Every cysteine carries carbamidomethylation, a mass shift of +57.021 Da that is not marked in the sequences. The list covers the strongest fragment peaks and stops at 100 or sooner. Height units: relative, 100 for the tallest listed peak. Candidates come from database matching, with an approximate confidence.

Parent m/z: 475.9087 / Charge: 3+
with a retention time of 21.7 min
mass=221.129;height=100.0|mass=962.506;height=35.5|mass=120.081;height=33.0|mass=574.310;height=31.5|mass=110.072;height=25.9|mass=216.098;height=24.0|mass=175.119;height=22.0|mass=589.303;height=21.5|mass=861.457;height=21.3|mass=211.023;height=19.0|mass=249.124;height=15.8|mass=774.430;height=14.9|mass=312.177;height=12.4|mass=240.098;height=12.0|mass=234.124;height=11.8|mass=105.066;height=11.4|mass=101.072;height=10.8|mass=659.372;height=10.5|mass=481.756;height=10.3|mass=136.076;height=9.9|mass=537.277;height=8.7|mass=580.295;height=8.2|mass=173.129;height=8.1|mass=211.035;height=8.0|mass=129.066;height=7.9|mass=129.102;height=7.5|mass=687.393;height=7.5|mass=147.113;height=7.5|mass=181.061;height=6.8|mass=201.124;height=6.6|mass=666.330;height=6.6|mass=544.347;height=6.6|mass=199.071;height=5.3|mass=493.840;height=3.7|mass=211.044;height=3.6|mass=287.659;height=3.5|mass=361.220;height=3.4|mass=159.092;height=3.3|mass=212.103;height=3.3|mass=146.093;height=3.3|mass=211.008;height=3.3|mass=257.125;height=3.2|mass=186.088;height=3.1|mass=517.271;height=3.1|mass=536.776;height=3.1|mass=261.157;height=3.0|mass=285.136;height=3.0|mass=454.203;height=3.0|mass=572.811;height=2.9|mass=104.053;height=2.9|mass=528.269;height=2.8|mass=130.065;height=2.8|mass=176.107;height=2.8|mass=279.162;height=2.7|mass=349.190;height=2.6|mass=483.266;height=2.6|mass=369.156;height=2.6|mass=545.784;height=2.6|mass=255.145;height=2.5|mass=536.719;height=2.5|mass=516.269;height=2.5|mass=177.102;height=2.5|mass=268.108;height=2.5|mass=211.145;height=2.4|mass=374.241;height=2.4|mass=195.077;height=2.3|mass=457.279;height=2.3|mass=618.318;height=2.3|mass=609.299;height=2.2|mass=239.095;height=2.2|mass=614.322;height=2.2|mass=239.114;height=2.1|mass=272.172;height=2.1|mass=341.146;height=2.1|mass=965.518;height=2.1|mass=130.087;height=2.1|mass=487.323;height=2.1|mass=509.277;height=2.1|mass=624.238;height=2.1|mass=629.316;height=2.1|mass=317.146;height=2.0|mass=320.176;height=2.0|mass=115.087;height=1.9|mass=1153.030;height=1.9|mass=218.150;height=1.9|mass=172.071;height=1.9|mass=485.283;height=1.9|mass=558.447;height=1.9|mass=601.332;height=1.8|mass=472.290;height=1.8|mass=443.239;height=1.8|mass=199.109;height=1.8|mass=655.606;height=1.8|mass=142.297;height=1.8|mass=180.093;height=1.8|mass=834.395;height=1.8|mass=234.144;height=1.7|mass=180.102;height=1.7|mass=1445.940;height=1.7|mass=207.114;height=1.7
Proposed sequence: TFSQTSSLVYHR, probability 99%
Modified residues: none; Calculated mass: 1424.7048 Da; Explained intensity: 62%; Cleavages seen: 9 of 11; Order not shown by the fragments: T1-F2, V9-Y10
Identified fragments: y1 = 175.12 | y2 = 312.18 | y4 = 574.31 | y4 2+ = 287.66 | y5 = 687.39 | y6 = 774.43 | y7 = 861.46 | y8 = 962.51 | y8 2+ = 481.76 | y9 2+ = 545.78 | y10 2+ = 589.30 | b2 = 249.12 | y9-H2O 2+ = 536.78 | y9-NH3 2+ = 537.28 | y10-H2O 2+ = 580.30 | b8-H2O = 834.40 | a2 = 221.13 | internal-SL-CO = 173.13 | internal-SL = 201.12 | internal-SQ = 216.10 | internal-SQT = 317.15 | Q immonium = 101.07 | H immonium = 110.07 | F immonium = 120.08 | Y immonium = 136.08

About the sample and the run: Taxonomy: Homo sapiens. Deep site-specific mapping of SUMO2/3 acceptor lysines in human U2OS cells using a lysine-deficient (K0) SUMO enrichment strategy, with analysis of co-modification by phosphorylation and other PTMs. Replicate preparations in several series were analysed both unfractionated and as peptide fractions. Recorded for this sample: strain: U2OS; material: cells; method: Q Exactive HF; fraction: F5. Enzymatic digestion was performed using trypsin. Fragmentation | HCD.